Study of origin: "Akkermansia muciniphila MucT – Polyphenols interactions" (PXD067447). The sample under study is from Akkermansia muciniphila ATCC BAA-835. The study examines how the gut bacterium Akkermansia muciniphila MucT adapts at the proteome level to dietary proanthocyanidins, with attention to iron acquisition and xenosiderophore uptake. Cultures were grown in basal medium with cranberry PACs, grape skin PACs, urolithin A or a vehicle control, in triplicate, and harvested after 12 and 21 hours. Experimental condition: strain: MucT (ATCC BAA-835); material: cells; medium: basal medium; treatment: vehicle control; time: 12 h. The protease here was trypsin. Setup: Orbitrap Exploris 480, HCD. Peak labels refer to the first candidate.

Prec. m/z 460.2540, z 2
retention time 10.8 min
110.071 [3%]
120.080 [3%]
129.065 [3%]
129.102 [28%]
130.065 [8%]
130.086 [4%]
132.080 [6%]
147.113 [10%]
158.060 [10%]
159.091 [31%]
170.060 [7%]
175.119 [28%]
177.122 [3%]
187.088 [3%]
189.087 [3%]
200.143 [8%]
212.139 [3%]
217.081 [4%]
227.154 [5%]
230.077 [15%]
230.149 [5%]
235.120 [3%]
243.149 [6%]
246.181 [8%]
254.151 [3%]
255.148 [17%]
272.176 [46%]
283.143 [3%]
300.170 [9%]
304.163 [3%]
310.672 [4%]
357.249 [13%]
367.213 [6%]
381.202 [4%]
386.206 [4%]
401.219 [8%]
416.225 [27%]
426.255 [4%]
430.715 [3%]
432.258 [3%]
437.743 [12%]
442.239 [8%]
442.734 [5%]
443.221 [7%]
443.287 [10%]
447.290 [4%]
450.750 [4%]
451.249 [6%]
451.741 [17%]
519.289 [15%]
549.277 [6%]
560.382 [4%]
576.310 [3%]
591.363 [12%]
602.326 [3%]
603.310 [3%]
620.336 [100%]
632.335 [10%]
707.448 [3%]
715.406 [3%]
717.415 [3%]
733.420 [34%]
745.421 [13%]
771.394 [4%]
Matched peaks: 175.119 [y1 +R], 304.163 [y2 +E], 432.258 [y3 +K], 519.289 [y4 +S], 620.336 [y5 +T], 310.672 [y5++], 733.420 [y6 +L], 367.213 [y6++], 300.170 [b2 +WL], 401.219 [b3 +T], 602.326 [y5-H2O], 603.310 [y5-NH3], 715.406 [y6-H2O], 272.176 [a2], 451.249 [parent-H2O++], 451.741 [parent-NH3++], 189.087 [internal TS], 159.091 [Imm-W]
Proposed peptides: {"WLTSKER": 0.99}
Mods: none
Chemical formula: C41H66N12O12
Calculated mass: 918.4923 Da
Share of listed intensity explained: 49%
Bond coverage: 6 of 6
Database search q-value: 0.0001
Protein: Serine/threonine protein kinase (Amuc_0078, B2ULD4)
Residues: 690-696
Measured neutral mass: 918.493 Da
Order not fixed by the main ion series: none